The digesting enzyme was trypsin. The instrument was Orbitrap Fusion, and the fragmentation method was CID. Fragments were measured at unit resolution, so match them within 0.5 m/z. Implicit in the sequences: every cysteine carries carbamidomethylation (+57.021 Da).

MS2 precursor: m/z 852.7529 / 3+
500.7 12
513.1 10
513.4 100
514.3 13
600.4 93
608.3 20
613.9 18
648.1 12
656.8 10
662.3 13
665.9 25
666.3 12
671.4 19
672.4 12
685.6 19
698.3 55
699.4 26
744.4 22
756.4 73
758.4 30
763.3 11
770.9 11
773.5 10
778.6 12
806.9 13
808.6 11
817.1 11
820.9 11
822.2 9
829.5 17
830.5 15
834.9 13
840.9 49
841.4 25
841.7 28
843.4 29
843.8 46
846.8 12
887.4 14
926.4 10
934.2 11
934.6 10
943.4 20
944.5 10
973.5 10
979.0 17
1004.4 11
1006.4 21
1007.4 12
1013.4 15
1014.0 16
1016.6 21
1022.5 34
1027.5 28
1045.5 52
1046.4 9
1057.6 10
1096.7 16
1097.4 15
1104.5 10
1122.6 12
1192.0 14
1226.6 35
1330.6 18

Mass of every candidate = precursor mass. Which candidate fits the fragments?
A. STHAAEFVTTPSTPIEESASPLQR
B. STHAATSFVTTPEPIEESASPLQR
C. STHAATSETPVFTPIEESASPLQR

Final answer: A, STHAAEFVTTPSTPIEESASPLQR. Looking at matched b and y ions, we get 21 for A, 17 for B and 16 for C.

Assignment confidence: firm
Fragment matches:
513.4 y4
514.3 y4 13C
600.4 y5
613.9 y11 2+
665.9 b13 2+
671.4 y6
744.4 b7
756.4 y14 2+
758.4 y7
770.9 b15 2+
806.9 y15 2+
843.4 b8
846.8 parent-H2O 3+
887.4 y8
926.4 b9-H2O
934.6 b18-H2O 2+
943.4 b18 2+
979.0 b19 2+
1016.6 y9
1022.5 b20 2+
1027.5 b10-H2O
1045.5 b10
1046.4 b10 13C
1226.6 y11
1330.6 b13